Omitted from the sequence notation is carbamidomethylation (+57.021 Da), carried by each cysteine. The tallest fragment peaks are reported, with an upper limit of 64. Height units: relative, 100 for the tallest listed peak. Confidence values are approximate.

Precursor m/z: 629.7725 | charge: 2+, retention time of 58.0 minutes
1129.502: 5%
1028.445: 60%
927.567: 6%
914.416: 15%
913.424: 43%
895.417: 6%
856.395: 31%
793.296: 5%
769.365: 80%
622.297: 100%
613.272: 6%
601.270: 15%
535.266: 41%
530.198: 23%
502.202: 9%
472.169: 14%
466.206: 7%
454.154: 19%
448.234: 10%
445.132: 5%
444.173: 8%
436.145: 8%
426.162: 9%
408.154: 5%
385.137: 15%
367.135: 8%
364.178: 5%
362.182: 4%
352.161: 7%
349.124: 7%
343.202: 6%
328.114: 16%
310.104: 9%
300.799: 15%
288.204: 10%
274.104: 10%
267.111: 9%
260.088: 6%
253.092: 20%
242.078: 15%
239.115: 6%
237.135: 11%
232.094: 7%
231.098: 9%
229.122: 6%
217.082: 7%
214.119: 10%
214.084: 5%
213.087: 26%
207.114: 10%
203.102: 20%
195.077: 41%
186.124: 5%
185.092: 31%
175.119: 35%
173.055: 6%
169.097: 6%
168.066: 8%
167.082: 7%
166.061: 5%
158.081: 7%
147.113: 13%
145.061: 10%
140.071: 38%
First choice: ETDGSFSSCLR
Confidence: secure, 99%
Bond coverage: 10 of 10 | Protein: Solute carrier family 22 member 7 (Slc22a7, Q5RLM2) | Position in protein: 72-82 | Order taken from the database: none
Ions assigned:
1129.502: 5% "y10"
1028.445: 60% "y9"
927.567: 6% "?"
914.416: 15% "?"
913.424: 43% "y8"
895.417: 6% "y8-H2O"
856.395: 31% "y7"
793.296: 5% "b8-H2O"
769.365: 80% "y6"
622.297: 100% "y5"
613.272: 6% "?"
601.270: 15% "?"
535.266: 41% "y4"
530.198: 23% "?"
502.202: 9% "?"
472.169: 14% "b5-H2O"
466.206: 7% "?"
454.154: 19% "?"
448.234: 10% "y3"
445.132: 5% "?"
444.173: 8% "?"
436.145: 8% "?"
426.162: 9% "?"
408.154: 5% "?"
385.137: 15% "b4-H2O"
367.135: 8% "?"
364.178: 5% "?"
362.182: 4% "?"
352.161: 7% "?"
349.124: 7% "?"
343.202: 6% "?"
328.114: 16% "b3-H2O"
310.104: 9% "?"
300.799: 15% "?"
288.204: 10% "y2"
274.104: 10% "internal-TDG"
267.111: 9% "?"
260.088: 6% "internal-DGS"
253.092: 20% "?"
242.078: 15% "internal-DGS-H2O"
239.115: 6% "?"
237.135: 11% "?"
232.094: 7% "?"
231.098: 9% "b2"
229.122: 6% "?"
217.082: 7% "internal-TD"
214.119: 10% "?"
214.084: 5% "?"
213.087: 26% "b2-H2O"
207.114: 10% "?"
203.102: 20% "a2"
195.077: 41% "?"
186.124: 5% "?"
185.092: 31% "?"
175.119: 35% "y1"
173.055: 6% "internal-DG"
169.097: 6% "?"
168.066: 8% "?"
167.082: 7% "?"
166.061: 5% "?"
158.081: 7% "?"
147.113: 13% "?"
145.061: 10% "internal-GS"
140.071: 38% "?"

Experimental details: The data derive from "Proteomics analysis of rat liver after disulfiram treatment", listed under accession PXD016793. The analysed material came from Rattus norvegicus. Peptides were produced with trypsin as the protease. Recorded with HCD fragmentation (instrument: Q Exactive).